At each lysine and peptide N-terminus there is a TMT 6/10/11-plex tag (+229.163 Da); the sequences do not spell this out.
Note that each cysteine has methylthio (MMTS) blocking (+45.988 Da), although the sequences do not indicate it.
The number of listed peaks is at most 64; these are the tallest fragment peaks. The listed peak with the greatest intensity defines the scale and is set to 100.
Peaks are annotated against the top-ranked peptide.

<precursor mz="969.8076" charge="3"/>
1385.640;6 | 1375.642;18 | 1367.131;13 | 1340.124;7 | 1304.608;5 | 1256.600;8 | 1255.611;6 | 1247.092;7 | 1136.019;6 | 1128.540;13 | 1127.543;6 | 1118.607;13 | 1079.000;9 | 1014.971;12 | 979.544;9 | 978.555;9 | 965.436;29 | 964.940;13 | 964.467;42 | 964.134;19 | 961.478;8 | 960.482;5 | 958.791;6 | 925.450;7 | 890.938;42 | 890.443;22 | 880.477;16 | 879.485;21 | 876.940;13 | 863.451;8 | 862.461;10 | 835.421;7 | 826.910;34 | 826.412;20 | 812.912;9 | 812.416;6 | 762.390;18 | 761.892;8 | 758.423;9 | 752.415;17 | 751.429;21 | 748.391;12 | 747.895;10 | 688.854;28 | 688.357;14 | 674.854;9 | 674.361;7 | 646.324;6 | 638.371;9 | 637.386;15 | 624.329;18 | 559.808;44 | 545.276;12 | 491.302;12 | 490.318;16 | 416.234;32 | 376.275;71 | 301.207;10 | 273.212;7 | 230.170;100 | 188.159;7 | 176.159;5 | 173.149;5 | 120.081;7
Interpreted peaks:
  376.28 y1 +K
  490.32 y2 +N
  637.39 y3 +F
  751.43 y4 +N
  879.49 y5 +Q
  978.56 y6 +V
  1127.54 y7 +C
  1256.60 y8 +Q(+0.98)
  1385.64 y9 +E
  301.21 b1 +A
  416.23 b2 +D
  545.28 b3 +E
  646.32 b4 +T
  1118.61 b6 +KD
  559.81 b6^2
  624.33 b7^2 +E
  688.36 b8^2 +Q
  761.89 b9^2 +F
  826.41 b10^2 +E
  890.94 b11^2 +Q(+0.98)
  965.44 b12^2 +C
  1014.97 b13^2 +V
  1079.00 b14^2 +Q
  1136.02 b15^2 +N
  862.46 y5-NH3
  273.21 a1
  964.13 precursor-NH3^3
  120.08 immonium F
  230.17 intact tag
  826.91 b10^2 M+1
  964.47 precursor-NH3^3 M+1
Match: ADETKDEQFEQ(+0.98)CVQNFNK, probability 0.40; alternatively ADETKDEQFEQCVQ(+0.98)NFNK, probability 0.35; alternatively ADETKDEQFEQCVQN(+0.98)FNK, probability 0.15
Protein match: Myc box-dependent-interacting protein 1 (Bin1, O08539) | Position in protein: 36-53 | Taxon: Mus musculus | Neutral mass: 2906.401 Da

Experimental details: The sample was taken from Mus musculus. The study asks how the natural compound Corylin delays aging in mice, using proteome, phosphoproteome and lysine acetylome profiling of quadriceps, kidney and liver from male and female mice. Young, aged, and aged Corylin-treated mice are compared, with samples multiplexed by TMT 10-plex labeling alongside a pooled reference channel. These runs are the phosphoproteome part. Conditions of this sample: strain: C57BL/6J; material: quadriceps muscle; extract: TiO2 phosphopeptide enrichment (acetyl-lysine flow-through); sex: female; mixed groups: young, aged, aged + Corylin, pooled reference. Proteins were proteolysed with trypsin. These spectra were measured on Orbitrap Fusion Lumos.